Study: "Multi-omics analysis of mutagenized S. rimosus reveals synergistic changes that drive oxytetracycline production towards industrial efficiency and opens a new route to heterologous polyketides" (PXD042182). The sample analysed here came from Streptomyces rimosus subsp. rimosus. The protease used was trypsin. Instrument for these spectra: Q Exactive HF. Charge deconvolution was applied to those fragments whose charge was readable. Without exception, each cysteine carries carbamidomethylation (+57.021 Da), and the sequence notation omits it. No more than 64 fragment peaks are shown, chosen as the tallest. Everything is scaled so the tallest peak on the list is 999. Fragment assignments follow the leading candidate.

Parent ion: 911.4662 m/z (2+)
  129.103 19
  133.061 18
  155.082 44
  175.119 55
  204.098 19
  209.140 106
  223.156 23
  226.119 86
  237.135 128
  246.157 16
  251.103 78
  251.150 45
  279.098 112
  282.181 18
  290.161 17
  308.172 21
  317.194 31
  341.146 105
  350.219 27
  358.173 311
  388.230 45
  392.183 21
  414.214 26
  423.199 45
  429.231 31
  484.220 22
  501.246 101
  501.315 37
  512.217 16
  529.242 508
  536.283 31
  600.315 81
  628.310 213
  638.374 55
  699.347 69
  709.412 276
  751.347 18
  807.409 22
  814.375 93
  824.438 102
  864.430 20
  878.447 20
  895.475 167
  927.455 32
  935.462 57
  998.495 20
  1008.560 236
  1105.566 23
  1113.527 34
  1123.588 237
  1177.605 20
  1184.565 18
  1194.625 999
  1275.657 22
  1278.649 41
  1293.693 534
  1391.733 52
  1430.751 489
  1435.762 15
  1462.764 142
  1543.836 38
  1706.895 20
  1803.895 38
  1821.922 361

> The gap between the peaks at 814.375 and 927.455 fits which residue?
The residue matching the gap of 113.080 is leucine or isoleucine (L/I), residue mass 113.084.

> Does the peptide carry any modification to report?
None to report.

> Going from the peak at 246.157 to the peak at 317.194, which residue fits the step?
Peak-to-peak difference 71.037; matches alanine (A), residue mass 71.037.

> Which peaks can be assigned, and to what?
y1 175.119, HV-28 internal 209.140, IH-28 internal 223.156, HV internal 237.135, y2 246.157, a2 251.103, IH internal 251.150, b2 279.098, HVA internal 308.172, y3 317.194, IHV internal 350.219, y4 388.230, b3 392.183, YIH internal 414.214, HVAD internal 423.199, a4 501.246, y5 501.315, b4 529.242, a5 600.315, b5 628.310, y6 638.374, b6 699.347, y7 709.412, y8-17 807.409, b7 814.375, y8 824.438, y9-17 878.447, y9 895.475, b8 927.455, b9 998.495, y10 1008.560, y11-18 1105.566, b10 1113.527, y11 1123.588, y12-17 1177.605, b11 1184.565, y12 1194.625, y13 1293.693, y14 1430.751, y15 1543.836, y16 1706.895, p 1821.922

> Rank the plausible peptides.
DYIHVADLADAHLAAAR, confident

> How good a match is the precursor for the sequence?
Compared with the calculated m/z (911.4657), the error amounts to +0.5 ppm.